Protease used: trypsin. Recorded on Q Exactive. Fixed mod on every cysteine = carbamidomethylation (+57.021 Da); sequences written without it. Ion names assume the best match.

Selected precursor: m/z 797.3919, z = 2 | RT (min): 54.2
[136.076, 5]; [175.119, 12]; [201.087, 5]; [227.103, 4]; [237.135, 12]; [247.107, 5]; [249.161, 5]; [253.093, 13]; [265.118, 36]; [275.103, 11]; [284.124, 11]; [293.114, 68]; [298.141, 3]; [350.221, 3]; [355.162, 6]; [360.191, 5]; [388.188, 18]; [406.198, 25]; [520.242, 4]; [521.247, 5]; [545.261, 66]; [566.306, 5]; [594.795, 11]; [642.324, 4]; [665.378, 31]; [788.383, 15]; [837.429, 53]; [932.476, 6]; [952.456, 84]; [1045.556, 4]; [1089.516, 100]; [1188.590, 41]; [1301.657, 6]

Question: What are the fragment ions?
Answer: 136.076 is imm(Y) | 175.119 is y1 | 237.135 is internal-VH | 253.093 is internal-HD | 265.118 is a2 | 275.103 is b2-H2O | 293.114 is b2 | 350.221 is internal-IVH | 388.188 is b3-H2O | 406.198 is b3 | 545.261 is y9^2 | 594.795 is y10^2 | 642.324 is b5 | 665.378 is y5 | 788.383 is p-H2O^2 | 837.429 is y7 | 952.456 is y8 | 1089.516 is y9 | 1188.590 is y10 | 1301.657 is y11

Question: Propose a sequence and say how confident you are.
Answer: EYIVHDGDVMLFR
Confidence: 99%
Lower-ranked matches: nothing close

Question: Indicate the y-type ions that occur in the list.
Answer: y1, y5, y7, y8, y9, y10 and y11.

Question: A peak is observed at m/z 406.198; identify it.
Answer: mz=406.198; ion=b3; description=the first 3 residues (EYI), charge 1+